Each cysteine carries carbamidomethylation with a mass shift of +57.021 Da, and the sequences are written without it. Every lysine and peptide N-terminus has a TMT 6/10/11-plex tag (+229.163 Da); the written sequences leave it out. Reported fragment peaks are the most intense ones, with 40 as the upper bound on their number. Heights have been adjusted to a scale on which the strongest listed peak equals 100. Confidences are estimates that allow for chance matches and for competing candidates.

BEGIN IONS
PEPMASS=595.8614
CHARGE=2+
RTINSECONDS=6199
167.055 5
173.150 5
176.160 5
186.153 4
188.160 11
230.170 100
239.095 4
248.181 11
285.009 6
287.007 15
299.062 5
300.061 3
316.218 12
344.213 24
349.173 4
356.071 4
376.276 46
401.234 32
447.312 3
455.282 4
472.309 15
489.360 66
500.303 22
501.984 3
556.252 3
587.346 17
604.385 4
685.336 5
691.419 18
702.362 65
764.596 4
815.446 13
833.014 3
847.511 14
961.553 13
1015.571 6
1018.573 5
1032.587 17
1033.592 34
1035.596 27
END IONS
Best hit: NGVSDIK, almost certain
PTMs: only the fixed ones
Elemental formula: C46[13C]8H93N11[15N]2O16
Monoisotopic mass: 1189.7072 Da
Matched intensity: 66%
Backbone bonds with an ion: 6 of 6
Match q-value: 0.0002
Source protein: cAMP-dependent protein kinase catalytic subunit beta (PRKACB, P22694)
Taxon: Homo sapiens
Precursor neutral mass: 1189.708 Da
Residues the ladder does not order: none
Labelled peaks: 230.170 -> cleaved tag, 316.218 -> a1+, 344.213 -> b1+, 376.276 -> y1+, 401.234 -> b2+, 472.309 -> a3+, 489.360 -> y2+, 500.303 -> b3+, 604.385 -> y3+, 685.336 -> b5-NH3+, 691.419 -> y4+, 702.362 -> b5+, 815.446 -> b6+, 847.511 -> y6+

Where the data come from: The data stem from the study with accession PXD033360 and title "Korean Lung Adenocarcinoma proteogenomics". Species of origin: Homo sapiens. Conditions of this sample: material: lung tissue; clinical group: never-smoker lung adenocarcinoma without EGFR or ALK alteration; extract: tryptic peptides, high-pH reversed-phase fraction, global proteome; fraction: 16. Protease: trypsin. Recorded with HCD fragmentation (instrument: Q Exactive).